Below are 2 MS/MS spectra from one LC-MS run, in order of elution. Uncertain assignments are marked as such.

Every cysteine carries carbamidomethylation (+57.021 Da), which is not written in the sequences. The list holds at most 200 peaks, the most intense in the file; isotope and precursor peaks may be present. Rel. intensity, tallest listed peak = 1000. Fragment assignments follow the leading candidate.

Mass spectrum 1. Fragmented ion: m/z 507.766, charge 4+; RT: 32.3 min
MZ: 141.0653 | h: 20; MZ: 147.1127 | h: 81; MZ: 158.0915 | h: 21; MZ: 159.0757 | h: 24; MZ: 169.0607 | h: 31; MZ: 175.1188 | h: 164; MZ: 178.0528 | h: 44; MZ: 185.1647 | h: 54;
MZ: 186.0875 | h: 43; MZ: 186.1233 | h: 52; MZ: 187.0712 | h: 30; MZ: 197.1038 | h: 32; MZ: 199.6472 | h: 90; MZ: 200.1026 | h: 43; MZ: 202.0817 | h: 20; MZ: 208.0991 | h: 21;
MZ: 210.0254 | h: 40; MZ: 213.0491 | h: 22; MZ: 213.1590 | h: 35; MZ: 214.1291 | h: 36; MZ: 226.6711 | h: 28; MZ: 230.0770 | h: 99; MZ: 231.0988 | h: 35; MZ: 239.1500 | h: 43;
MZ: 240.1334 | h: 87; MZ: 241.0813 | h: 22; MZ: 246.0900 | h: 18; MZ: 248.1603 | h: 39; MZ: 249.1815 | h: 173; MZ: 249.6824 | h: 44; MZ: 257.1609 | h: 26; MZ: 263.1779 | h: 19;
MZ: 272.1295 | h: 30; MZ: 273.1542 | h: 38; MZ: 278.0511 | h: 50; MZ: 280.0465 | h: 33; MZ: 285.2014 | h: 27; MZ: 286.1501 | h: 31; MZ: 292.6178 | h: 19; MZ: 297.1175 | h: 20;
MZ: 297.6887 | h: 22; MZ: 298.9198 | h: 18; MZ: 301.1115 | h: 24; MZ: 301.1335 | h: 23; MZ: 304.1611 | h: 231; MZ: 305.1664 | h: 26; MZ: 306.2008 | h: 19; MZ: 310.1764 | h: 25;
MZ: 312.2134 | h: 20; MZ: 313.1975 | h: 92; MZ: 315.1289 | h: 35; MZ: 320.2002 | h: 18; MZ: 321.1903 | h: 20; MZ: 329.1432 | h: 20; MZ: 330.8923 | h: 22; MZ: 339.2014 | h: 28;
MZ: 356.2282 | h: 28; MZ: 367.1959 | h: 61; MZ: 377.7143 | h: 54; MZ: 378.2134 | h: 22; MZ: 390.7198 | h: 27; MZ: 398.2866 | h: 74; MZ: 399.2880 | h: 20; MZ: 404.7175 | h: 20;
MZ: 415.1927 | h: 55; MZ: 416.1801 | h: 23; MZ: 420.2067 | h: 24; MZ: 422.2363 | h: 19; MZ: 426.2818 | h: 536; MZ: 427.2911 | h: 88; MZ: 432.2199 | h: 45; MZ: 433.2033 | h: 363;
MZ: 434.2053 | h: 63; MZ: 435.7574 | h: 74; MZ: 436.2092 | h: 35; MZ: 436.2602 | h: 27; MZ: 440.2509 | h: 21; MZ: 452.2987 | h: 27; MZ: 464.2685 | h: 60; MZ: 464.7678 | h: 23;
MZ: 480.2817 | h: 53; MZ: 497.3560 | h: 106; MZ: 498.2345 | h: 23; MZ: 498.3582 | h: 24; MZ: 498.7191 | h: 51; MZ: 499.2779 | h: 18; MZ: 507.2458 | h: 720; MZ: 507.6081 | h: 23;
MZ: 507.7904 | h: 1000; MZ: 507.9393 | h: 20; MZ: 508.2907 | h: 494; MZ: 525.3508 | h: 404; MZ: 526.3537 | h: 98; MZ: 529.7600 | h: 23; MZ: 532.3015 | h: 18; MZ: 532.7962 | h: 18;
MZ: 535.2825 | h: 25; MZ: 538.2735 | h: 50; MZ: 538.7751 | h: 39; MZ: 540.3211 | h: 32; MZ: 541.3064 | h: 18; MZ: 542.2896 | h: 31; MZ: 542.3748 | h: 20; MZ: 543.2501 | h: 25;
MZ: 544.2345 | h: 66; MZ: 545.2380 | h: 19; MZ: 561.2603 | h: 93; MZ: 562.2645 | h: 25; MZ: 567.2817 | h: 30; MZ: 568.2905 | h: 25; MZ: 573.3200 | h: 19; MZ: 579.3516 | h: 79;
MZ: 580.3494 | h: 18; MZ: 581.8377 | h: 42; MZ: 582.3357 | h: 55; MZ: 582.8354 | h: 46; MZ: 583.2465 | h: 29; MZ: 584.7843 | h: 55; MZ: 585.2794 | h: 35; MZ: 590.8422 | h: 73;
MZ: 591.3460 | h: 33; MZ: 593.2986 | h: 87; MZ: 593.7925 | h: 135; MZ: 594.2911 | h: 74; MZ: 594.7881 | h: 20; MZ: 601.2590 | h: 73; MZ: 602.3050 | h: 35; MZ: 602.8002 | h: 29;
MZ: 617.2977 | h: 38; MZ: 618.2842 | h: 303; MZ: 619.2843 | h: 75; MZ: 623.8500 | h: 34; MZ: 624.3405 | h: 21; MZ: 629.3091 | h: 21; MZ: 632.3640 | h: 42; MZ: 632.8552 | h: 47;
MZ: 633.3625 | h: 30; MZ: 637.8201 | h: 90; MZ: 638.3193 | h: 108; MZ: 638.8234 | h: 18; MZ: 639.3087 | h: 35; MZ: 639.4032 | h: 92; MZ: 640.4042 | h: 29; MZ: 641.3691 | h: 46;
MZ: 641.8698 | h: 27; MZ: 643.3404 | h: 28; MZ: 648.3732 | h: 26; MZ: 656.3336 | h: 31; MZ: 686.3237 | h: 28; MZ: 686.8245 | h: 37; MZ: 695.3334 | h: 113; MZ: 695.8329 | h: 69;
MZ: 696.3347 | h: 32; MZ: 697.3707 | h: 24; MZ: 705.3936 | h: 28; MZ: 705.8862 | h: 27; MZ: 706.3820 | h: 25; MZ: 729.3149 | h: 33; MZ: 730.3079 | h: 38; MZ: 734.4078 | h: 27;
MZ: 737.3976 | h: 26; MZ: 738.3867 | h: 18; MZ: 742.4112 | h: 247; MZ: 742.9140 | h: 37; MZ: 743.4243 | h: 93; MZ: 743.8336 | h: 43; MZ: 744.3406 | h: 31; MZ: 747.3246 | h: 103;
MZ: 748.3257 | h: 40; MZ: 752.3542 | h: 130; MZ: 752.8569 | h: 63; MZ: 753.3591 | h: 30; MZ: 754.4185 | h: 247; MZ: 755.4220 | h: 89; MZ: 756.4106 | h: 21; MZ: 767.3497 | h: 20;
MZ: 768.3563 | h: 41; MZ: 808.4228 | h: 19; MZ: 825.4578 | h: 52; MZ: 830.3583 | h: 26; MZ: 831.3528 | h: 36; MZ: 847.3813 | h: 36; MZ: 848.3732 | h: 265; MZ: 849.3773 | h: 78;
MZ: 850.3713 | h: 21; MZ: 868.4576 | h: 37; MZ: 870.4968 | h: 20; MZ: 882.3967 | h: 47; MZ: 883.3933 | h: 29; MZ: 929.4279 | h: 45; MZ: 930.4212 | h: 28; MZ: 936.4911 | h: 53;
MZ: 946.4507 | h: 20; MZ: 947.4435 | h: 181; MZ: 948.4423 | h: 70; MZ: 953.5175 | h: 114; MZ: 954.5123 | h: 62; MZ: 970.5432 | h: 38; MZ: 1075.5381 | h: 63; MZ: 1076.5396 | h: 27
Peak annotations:
158.0915: y1-NH3
159.0757: DA-CO internal
175.1188: y1
185.1647: VL-CO internal
186.0875: GQ internal
187.0712: DA internal
197.1038: b2-NH3
200.1026: AQ internal
202.0817: ND-CO internal
208.0991: y3-H2O^2
213.1590: VL internal
214.1291: b2
230.0770: ND internal
231.0988: TE internal
257.1609: QK internal
263.1779: b5^2
272.1295: y4-H2O^2
285.2014: a3
286.1501: y2-H2O
301.1115: NDA internal
301.1335: y5-NH3^2
304.1611: y2
305.1664: y2 iso1
313.1975: b3
315.1289: DAQ internal
320.2002: b6^2
329.1432: VND internal
356.2282: QKV internal
377.7143: b7^2
378.2134: b7^2 iso1
398.2866: a4
399.2880: a4 iso1
404.7175: b8-NH3^2
415.1927: y3-H2O
416.1801: y3-NH3
426.2818: b4
433.2033: y3
434.2053: y3 iso1
497.3560: a5
498.3582: a5 iso1
525.3508: b5
526.3537: b5 iso1
529.7600: y9-NH3^2
532.3015: b10-H2O^2
532.7962: b10-NH3^2
538.2735: y9^2
538.7751: y9^2 iso1
541.3064: b10^2
543.2501: y4-H2O
544.2345: y4-NH3
545.2380: y4-NH3 iso1
561.2603: y4
562.2645: y4 iso1
581.8377: b11-H2O^2
582.3357: b11-NH3^2
582.8354: b11-NH3^2 iso1
590.8422: b11^2
591.3460: b11^2 iso1
593.2986: y10-H2O^2
593.7925: y10-NH3^2
594.2911: y10-NH3^2 iso1
594.7881: y10-NH3^2 iso2
601.2590: y5-NH3
602.3050: y10^2
618.2842: y5
619.2843: y5 iso1
629.3091: y11-NH3^2
632.3640: b12-H2O^2
632.8552: b12-NH3^2
633.3625: b12-NH3^2 iso1
637.8201: y11^2
638.3193: y11^2 iso1
638.8234: y11^2 iso2
641.3691: b12^2
641.8698: b12^2 iso1
686.3237: y12-H2O^2
686.8245: y12-NH3^2
695.3334: y12^2
695.8329: y12^2 iso1
696.3347: y12^2 iso2
697.3707: b13-NH3^2
705.8862: b13^2
706.3820: b13^2 iso1
729.3149: y6-H2O
737.3976: b7-NH3
747.3246: y6
748.3257: y6 iso1
752.3542: y13^2
752.8569: y13^2 iso1
753.3591: y13^2 iso2
754.4185: b7
755.4220: b7 iso1
808.4228: b8-NH3
825.4578: b8
830.3583: y7-H2O
831.3528: y7-NH3
848.3732: y7
849.3773: y7 iso1
929.4279: y8-H2O
936.4911: b9-NH3
947.4435: y8
948.4423: y8 iso1
953.5175: b9
954.5123: b9 iso1
1075.5381: y9
1076.5396: y9 iso1
Leading candidate: GRVLVNDAQKVTEGQQ[+0.9840]ER (probable, 90%) or GRVLVNDAQKVTEGQ[+0.9840]QER (unlikely, 10%)
Calculated mass: 2027.0396 Da
Protein: Transcription intermediary factor 1-beta (TRIM28, Q13263)
Neutral mass: 2027.035 Da

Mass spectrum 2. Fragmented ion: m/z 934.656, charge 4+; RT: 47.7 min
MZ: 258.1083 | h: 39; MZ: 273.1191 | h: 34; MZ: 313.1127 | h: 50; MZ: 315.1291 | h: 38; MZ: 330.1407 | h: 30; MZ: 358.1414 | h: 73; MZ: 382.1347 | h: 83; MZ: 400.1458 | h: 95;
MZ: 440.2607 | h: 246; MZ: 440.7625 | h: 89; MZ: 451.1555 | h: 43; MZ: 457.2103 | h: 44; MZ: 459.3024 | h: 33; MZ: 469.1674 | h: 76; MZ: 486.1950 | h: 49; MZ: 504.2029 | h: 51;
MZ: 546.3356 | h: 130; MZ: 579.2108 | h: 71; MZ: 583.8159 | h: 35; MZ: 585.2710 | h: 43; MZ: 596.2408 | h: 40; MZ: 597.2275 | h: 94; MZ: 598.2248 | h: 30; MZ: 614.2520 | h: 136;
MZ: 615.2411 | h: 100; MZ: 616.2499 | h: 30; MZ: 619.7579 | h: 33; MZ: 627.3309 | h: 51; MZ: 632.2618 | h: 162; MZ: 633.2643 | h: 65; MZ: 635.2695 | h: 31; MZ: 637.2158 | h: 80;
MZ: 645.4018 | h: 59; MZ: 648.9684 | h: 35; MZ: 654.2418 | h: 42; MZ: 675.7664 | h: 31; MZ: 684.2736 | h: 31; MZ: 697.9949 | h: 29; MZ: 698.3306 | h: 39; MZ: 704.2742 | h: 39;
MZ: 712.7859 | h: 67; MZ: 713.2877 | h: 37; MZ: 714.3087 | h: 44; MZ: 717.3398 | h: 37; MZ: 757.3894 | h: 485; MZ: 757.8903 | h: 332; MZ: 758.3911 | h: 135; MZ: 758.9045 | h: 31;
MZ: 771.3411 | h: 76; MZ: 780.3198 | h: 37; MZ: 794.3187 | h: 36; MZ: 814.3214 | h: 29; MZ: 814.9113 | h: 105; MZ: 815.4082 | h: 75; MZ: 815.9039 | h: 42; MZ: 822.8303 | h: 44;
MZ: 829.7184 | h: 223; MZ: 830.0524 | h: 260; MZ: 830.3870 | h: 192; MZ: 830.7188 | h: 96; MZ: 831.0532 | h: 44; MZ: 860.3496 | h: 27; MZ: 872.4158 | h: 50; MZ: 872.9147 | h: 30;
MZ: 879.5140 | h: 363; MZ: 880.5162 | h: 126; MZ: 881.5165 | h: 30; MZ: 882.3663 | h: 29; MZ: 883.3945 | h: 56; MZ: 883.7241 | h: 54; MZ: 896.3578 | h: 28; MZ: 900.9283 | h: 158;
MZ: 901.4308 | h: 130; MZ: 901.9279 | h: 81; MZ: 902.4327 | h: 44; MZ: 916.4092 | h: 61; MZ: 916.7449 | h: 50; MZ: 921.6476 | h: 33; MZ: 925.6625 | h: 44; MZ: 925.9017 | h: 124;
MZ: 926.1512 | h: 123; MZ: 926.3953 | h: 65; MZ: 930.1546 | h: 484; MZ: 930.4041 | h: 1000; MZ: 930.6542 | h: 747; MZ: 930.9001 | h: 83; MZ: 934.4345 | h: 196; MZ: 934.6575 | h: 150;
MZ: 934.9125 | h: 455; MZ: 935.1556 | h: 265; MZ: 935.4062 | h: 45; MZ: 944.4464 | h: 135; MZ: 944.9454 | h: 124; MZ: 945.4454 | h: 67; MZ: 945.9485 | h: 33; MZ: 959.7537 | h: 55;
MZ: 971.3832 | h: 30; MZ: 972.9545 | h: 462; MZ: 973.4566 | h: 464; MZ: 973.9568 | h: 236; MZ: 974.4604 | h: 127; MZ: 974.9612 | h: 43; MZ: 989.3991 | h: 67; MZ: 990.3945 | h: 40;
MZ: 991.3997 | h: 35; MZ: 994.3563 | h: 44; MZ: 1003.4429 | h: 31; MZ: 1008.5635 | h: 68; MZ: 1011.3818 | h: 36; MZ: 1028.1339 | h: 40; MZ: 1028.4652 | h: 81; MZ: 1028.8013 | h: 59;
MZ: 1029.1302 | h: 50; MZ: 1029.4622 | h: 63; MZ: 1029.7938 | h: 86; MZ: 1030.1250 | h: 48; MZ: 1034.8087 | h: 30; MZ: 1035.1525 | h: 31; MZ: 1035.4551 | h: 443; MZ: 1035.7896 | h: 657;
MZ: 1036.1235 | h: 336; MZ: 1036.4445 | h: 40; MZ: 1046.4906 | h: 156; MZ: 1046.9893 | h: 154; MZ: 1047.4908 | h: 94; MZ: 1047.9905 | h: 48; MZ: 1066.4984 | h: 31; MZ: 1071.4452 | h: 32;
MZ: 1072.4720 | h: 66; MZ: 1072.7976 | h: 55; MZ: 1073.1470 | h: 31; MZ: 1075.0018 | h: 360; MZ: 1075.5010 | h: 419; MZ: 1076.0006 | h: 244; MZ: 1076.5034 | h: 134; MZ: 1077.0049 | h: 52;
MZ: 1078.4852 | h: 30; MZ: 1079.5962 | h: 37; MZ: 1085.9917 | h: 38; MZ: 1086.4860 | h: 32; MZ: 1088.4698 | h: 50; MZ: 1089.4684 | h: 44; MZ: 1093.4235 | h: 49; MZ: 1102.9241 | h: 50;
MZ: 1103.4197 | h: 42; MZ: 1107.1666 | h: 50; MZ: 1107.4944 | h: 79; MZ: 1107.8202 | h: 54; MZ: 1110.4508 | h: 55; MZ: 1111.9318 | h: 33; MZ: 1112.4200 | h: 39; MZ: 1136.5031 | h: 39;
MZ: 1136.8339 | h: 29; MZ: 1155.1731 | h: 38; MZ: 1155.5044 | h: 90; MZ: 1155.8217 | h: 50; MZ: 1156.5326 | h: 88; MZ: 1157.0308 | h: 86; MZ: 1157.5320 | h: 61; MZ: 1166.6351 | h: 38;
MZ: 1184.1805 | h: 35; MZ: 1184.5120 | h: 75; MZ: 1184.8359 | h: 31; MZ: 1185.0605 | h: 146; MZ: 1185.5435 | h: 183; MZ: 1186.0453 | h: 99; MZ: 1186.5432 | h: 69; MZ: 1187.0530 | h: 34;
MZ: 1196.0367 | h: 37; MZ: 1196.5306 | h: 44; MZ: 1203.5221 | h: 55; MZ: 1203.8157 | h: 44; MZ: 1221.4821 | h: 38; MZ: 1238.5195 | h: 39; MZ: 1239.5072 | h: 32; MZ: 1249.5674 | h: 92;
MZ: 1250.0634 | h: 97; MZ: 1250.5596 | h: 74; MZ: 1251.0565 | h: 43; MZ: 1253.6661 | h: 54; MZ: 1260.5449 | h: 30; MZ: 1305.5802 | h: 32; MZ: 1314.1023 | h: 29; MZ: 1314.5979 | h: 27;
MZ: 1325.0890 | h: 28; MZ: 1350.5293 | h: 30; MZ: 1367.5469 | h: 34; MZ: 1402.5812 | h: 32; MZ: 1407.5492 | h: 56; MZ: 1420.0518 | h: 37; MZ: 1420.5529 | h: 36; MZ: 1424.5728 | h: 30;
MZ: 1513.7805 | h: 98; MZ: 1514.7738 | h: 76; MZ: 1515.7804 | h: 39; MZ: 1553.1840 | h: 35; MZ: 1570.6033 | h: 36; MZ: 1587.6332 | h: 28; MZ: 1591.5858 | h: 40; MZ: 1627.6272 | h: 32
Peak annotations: none
Leading candidate: not identified
Neutral mass: 3734.595 Da

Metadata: Biological source: Homo sapiens. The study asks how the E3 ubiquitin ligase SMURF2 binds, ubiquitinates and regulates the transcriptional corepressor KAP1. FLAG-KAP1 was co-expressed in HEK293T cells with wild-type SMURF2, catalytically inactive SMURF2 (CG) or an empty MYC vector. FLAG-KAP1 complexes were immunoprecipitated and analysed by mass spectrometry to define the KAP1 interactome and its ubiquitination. Sample conditions: strain: HEK293T; material: cells; genotype: FLAG-KAP1 overexpression. Peptides were generated by digestion with trypsin. Instrument and fragmentation method: Q Exactive, HCD.